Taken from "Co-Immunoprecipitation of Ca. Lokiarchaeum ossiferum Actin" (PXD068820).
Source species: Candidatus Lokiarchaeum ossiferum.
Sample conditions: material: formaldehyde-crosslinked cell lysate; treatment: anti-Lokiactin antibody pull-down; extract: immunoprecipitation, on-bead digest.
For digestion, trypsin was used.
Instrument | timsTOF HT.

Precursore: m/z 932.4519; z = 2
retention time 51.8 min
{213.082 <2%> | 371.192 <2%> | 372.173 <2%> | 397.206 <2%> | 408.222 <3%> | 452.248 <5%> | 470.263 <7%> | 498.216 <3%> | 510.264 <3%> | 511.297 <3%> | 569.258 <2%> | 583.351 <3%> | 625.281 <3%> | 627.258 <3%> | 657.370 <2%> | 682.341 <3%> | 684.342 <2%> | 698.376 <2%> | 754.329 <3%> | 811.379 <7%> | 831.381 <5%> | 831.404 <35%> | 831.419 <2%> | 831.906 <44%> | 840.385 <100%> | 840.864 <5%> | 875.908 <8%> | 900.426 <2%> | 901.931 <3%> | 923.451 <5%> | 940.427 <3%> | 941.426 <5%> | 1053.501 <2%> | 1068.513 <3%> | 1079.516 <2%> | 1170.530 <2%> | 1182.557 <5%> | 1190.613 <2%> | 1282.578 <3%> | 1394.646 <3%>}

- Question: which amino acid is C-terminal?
  Lysine, symbol K.

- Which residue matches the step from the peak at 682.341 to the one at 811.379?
  It works out to 129.038, which fits glutamate (E) (residue mass 129.043).

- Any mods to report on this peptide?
  No, there is none to report.

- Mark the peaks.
  510.264  y4+
625.281  y5+ +D
754.329  y6+ +E
940.427  y8+ +SV
1053.501  y9+ +L
1182.557  y10+ +E
840.385  y15++
875.908  y16++ +A
397.206  b4+
569.258  b6+ +GD
682.341  b7+ +I
811.379  b8+ +E
831.381  y15-H2O++
923.451  precursor-H2O++
627.258  internal PDGDIE

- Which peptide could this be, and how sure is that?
  IAPDGDIELSVEDFESK (prob. 99%)

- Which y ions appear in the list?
  y4, y5, y6, y8, y9, y10, y15 and y16.

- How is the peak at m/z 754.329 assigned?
  What appears at m/z 754.329 is y6+, namely the last 6 residues (EDFESK), charge 1+.

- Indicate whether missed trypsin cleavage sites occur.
  Zero missed sites.

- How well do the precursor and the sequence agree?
  Error +5.7 ppm vs. calculated m/z 932.4466.